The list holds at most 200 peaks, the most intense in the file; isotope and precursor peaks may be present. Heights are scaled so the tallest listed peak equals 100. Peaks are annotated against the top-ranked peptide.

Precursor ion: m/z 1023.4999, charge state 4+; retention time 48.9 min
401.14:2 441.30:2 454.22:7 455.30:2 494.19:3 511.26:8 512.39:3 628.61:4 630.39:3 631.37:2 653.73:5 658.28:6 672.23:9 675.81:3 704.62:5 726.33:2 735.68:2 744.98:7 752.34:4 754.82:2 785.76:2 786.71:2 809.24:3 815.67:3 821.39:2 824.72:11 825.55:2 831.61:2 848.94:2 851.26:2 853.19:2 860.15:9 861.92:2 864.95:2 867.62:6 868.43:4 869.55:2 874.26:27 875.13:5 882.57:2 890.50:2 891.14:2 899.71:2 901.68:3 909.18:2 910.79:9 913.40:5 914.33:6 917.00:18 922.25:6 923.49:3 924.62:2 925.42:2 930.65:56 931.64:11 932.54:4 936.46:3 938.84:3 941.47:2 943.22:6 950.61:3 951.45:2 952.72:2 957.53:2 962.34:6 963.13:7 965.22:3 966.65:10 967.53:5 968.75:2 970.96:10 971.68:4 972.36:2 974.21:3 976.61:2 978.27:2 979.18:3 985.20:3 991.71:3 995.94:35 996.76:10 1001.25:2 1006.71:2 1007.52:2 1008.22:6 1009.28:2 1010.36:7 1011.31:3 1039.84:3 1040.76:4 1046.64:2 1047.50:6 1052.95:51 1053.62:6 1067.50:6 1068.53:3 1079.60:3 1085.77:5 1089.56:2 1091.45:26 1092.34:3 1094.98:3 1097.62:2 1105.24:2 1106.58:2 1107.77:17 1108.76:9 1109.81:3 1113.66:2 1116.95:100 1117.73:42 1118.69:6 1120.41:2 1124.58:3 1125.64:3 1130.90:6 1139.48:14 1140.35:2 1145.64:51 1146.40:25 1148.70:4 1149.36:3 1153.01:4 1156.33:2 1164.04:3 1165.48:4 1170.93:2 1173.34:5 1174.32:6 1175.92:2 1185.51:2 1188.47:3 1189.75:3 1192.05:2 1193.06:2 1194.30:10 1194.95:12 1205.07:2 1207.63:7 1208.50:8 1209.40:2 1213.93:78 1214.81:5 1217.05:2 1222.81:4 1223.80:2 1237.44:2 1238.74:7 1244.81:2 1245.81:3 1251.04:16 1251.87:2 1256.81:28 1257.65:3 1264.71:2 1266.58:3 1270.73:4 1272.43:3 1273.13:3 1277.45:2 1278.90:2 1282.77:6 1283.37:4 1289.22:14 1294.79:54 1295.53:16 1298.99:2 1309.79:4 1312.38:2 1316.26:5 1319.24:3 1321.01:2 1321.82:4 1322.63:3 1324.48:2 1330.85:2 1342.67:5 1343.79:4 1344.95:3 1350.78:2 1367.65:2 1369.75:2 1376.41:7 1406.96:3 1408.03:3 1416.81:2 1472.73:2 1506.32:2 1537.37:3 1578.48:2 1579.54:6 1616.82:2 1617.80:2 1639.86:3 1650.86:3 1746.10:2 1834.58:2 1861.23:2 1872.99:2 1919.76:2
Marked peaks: y10 = 950.61, y14 = 1342.67, y23(2+) = 1116.95, y29(3+) = 995.94, y31(3+) = 1052.95, y33(3+) = 1145.64, y34(3+) = 1194.30, b4 = 454.22, b5 = 511.26, b6 = 658.28, b7 = 821.39, b8 = 936.46, b11 = 1207.63, b14(2+) = 824.72, b15(2+) = 874.26, b16(2+) = 930.65, b24(2+) = 1295.53, y12-NH3 = 1091.45, y23-H2O(2+) = 1107.77, y33-H2O(3+) = 1139.48, y14(2+) or b18(3+) = 672.23, b4 isotope = 455.30, b5 isotope = 512.39, y12-NH3 isotope = 1092.34, y14 isotope = 1343.79
Call: [Delta:H(2)C(2)]-LANEGFYDGLTFHRVIPGFVSQGGC[Carbamidomethyl]PHGTGTGGPGYTIK - 85% or none of these - 15%
Mods: an acetaldehyde adduct on the N-terminus and carbamidomethylation on C25
Precursor error: -2.2 ppm
Share of listed intensity explained: 36%
Cleavages seen: 13 of 38
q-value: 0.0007
Neutral mass: 4089.970 Da
Stretches of unproven order: L1-E4, G9-L10, F12-R14, P17-G24, P26-T29, G30-K39

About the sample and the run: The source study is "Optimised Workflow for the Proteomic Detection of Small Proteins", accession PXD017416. The sample was sourced from Bacillus subtilis subsp. subtilis str. 168. Sample conditions: strain: 168 trp+; material: cells (intracellular proteins); extract: Lys-C digest; method: LTQ Orbitrap Elite, CID. For these spectra the fragmentation method was CID. MS2 resolution: low (0.5 m/z tolerance).